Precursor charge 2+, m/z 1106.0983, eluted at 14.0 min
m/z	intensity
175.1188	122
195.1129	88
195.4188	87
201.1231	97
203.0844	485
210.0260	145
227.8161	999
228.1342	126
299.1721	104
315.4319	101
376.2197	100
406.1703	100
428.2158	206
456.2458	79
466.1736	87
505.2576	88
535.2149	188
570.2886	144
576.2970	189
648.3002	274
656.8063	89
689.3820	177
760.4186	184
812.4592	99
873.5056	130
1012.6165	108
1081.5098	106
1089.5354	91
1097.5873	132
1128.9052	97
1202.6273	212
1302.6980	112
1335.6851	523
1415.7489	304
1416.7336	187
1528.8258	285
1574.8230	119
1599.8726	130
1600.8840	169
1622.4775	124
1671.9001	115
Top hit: INAELAALNVDDVIALAETGAK
Reliability: 99%
Chemical formula: C96H163N25O34
Matched intensity: 36%
Bonds covered: 13 of 21
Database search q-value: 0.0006
Peak labels: 1415.7489 (y14+) | 1528.8258 (y15+) | 1202.6273 (y12+) | 428.2158 (b4+) | 576.2970 (y6+) | 760.4186 (y8+) | 689.3820 (y7+) | 1600.8840 (y16+ M+1) | 1097.5873 (p-NH3++) | 873.5056 (y9+) | 1599.8726 (y16+) | 228.1342 (b2+) | 299.1721 (b3+) | 376.2197 (y4+) | 201.1231 (y2-NH3+) | 505.2576 (y5+)

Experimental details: Digest: trypsin. Spectra from Orbitrap Exploris 240.